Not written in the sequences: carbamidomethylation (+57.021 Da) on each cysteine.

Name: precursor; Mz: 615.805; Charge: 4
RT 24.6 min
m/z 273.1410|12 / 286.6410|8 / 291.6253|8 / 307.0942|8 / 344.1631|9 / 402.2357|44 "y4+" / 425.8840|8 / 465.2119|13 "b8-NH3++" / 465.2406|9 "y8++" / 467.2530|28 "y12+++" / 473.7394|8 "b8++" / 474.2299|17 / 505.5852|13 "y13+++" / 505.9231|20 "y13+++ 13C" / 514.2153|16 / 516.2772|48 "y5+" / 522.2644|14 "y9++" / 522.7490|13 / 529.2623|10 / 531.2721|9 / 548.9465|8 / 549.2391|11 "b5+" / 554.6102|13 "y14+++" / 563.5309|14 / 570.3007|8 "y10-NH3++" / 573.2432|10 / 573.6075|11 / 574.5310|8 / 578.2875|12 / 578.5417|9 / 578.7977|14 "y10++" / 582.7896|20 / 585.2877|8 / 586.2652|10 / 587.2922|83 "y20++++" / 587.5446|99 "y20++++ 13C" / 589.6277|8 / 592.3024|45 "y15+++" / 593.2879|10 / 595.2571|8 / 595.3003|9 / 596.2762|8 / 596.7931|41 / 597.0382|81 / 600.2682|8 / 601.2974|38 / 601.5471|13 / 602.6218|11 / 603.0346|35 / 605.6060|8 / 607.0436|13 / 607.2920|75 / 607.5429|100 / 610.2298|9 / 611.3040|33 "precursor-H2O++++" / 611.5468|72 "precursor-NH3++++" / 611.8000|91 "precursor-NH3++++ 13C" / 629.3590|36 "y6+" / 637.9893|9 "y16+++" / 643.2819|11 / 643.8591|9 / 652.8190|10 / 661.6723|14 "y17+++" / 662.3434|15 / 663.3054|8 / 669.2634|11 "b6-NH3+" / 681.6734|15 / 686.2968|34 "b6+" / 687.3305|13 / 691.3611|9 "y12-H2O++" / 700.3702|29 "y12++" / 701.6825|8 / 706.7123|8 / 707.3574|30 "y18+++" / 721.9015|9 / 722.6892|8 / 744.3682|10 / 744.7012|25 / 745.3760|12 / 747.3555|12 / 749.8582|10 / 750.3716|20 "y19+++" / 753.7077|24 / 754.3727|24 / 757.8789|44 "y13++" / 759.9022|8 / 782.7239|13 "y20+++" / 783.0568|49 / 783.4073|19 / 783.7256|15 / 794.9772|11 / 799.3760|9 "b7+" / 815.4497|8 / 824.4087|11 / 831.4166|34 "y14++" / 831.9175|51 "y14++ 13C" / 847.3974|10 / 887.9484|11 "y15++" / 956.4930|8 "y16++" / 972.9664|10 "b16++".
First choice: NPEHAHLFN[Deamidated]DKINYHINPTGK
How sure: 98%
Mods: deamidation on N9 | Elemental formula: C110H162N32O33 | Calculated mass: 2459.1982 Da | Share of listed intensity explained: 49% | Bonds covered: 15 of 20 | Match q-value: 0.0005 | Protein match: S-adenosylmethionine synthase (metK, A0AAC9GIJ6) | Position in protein: 220-240 | Precursor neutral mass: 2459.191 Da | Order not fixed by the main ion series: D10-K11, Y14-H15, P18-K21

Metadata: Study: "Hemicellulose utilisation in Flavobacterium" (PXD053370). organism=Flavobacterium sp. F52. The sample: strain: DSM2064 (UW101); material: whole cells; medium: minimal A medium with xyloglucan. Proteolysis was carried out with trypsin. Instrument | Orbitrap Fusion.